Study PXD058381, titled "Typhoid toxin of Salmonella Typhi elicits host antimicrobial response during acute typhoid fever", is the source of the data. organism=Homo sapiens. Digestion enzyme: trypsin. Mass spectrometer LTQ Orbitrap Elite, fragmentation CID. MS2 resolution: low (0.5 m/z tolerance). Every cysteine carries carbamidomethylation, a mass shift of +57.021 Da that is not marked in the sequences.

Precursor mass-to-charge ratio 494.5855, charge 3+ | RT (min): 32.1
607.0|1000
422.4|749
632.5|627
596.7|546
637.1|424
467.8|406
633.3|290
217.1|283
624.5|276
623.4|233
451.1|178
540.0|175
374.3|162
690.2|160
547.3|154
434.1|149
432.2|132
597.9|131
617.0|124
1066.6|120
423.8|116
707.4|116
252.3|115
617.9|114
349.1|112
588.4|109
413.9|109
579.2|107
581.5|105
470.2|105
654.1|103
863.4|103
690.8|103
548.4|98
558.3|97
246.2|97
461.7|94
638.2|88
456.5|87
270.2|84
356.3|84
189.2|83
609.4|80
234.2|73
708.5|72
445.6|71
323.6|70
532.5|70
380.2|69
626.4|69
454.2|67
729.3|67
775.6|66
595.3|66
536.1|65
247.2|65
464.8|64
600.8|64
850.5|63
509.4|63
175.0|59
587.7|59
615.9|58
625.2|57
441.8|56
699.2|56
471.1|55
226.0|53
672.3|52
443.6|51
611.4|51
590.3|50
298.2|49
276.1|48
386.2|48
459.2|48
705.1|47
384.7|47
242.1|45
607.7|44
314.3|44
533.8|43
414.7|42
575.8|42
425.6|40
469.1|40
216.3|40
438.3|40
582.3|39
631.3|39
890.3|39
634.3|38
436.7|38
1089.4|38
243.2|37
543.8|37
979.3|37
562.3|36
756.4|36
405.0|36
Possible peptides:
1. [+27.9949]-LKPVDGHCALESK, probability 0.80
Fragment ions:
y2 +SK: 234.2
y5 +ALE: 547.3
y6 +C: 707.4
y7^2 +H: 422.4
y8^2 +G: 451.1
y10^2 +VD: 558.3
y11^2 +P: 607.0
b2 +[+27.9949]-LK: 270.2
b5 +PVD: 581.5
b8^2 +GHC: 467.8
y2-17: 217.1
b3-18: 349.1
a2: 242.1